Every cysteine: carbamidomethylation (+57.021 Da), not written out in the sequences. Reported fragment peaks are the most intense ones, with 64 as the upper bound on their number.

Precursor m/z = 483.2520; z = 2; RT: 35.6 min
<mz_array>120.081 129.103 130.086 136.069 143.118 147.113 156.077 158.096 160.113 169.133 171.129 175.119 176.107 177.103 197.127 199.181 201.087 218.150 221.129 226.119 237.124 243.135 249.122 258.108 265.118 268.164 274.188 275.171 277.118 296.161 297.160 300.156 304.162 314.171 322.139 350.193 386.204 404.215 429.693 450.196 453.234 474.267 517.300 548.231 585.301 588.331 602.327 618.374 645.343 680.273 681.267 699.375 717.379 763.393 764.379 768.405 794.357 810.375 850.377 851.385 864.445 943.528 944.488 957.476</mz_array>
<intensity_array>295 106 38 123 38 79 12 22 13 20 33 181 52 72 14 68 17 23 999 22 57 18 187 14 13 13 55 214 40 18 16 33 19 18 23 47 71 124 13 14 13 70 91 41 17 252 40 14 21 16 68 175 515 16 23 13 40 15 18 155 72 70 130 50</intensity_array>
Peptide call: TFEALEGAK
Probability: 0.99
Modifications: none
Matched intensity: 66%
Bonds covered: 8 of 8
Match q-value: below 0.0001
Protein's organism: Brucella abortus
Residues the ladder does not order: none
Peak annotations:
| m/z | ion |
|---|---|
| 120.081 | imm F |
| 129.103 | y1-H2O |
| 130.086 | y1-NH3 |
| 147.113 | y1 |
| 201.087 | int(EA) |
| 218.150 | y2 |
| 221.129 | a2 |
| 243.135 | int(LE) |
| 249.122 | b2 |
| 258.108 | int(EGA) |
| 275.171 | y3 |
| 277.118 | int(FE) |
| 296.161 | int(EAL-H2O) |
| 300.156 | int(LEG) |
| 314.171 | int(EAL) |
| 386.204 | y4-H2O |
| 404.215 | y4 |
| 517.300 | y5 |
| 588.331 | y6 |
| 699.375 | y7-H2O |
| 717.379 | y7 |
| 864.445 | y8 |

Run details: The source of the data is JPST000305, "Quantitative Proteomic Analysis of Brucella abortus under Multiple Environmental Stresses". The sample under study is from Brucella abortus. Recorded for this sample: strain: 104-M; material: cells. The enzyme used for digestion was trypsin. The instrument in this experiment was Q Exactive.